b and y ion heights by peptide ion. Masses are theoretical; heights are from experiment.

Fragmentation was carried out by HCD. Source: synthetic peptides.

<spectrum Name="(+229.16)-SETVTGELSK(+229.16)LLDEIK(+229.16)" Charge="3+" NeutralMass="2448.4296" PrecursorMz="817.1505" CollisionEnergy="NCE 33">
<masses>916.524 618.402 802.469 376.276 745.927 981.046 846.513 489.360 733.429 446.245 933.473 859.011 1002.603 547.292 646.361 959.597 758.989 902.545 1037.588 1046.557 852.021 702.447 747.409 317.202 804.430 952.079 1067.125 658.931 1133.589 1403.887 823.511</masses>
<heights>999 749 569 559 450 400 340 300 300 280 280 260 260 250 250 250 220 220 220 200 170 160 150 140 130 130 130 90 70 70 50</heights>
<annotation>"b13^2" "y3" "b11^2" "y1" "b10^2" "b14^2" "y5" "y2" "y4" "b2" "b7" "b12^2" "y14^2" "b3" "b4" "y6" "y9^2" "y12^2" "b15^2" "b8" "y11^2" "y8^2" "b5" "b1" "b6" "y13^2" "y15^2" "y7^2" "b9" "y8" "y10^2"</annotation>
</spectrum>

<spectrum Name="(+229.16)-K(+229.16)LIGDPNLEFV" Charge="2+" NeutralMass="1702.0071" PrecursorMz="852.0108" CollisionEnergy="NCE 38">
<masses>493.326 598.874 719.937 655.416 985.645 265.155 587.428 541.852 700.512 813.596 1196.740 118.086 870.618 793.471</masses>
<heights>999 569 190 170 160 70 70 60 50 40 40 20 20 10</heights>
<annotation>"b5^2" "b7^2" "b9^2" "b8^2" "b5" "y2" "b1" "b6^2" "b2" "b3" "b7" "y1" "b4" "b10^2"</annotation>
</spectrum>

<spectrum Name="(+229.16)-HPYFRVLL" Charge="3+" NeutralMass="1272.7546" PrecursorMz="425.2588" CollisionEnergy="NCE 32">
<masses>367.229 647.424 810.487 184.118 465.761 454.274 907.540 132.102 500.355 515.295 571.837 245.186 464.282 627.345 232.645 314.176</masses>
<heights>999 609 579 170 160 150 130 90 60 50 40 30 20 20 10 10</heights>
<annotation>"b1" "y5" "y6" "b1^2" "b5^2" "y7^2" "y7" "y1" "y4" "b6^2" "b7^2" "y2" "b2" "b3" "b2^2" "b3^2"</annotation>
</spectrum>

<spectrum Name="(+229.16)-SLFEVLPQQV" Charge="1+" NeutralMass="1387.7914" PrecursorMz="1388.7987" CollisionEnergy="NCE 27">
<masses>918.550 805.466 706.397 471.256 1271.720 584.340 1143.661 577.355 430.286 1015.603</masses>
<heights>999 350 130 90 60 50 40 30 20 20</heights>
<annotation>"b6" "b5" "b4" "y4" "b9" "y5" "b8" "b3" "b2" "b7"</annotation>
</spectrum>

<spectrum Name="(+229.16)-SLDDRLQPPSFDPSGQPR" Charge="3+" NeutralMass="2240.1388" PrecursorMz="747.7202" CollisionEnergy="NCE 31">
<masses>800.912 641.337 848.924 545.313 849.438 592.788 529.296 1184.569 985.495 660.340 791.410 1057.584 408.724 1087.517 175.119 272.172 577.822 669.864 743.399 921.465 1034.021 317.202 892.954 1425.712</masses>
<heights>999 749 210 170 150 100 80 70 60 50 50 50 40 30 20 20 20 20 20 20 20 10 10 10</heights>
<annotation>"b12^2" "y6" "y15^2" "b3" "b13^2" "y11^2" "b7^2" "y11" "b16^2" "b4" "y14^2" "b7" "b5^2" "y10" "y1" "y2" "b8^2" "b10^2" "b11^2" "b15^2" "b17^2" "b1" "b14^2" "y13"</annotation>
</spectrum>

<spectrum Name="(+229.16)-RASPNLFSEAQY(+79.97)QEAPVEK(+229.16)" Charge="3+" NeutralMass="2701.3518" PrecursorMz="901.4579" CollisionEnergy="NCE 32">
<masses>701.440 965.949 376.276 715.883 772.477 1001.467 616.335 505.318 837.398 351.223 651.854 508.298 544.340 604.387 434.764 551.814 1029.578 1231.663 1272.607 1015.589 1302.700 378.222 386.271 1430.759 386.742 755.436</masses>
<heights>999 410 320 290 290 290 220 190 180 170 160 90 90 80 70 70 70 70 70 60 60 50 50 40 20 20</heights>
<annotation>"y4" "b14^2" "y1" "b11^2" "y5" "b15^2" "b9^2" "y2" "b12^2" "y4^2" "b10^2" "b7^2" "b3" "y3" "b6^2" "b8^2" "y7" "b9" "y8" "b7" "b10" "b5^2" "b1" "b11" "y5^2" "b5"</annotation>
</spectrum>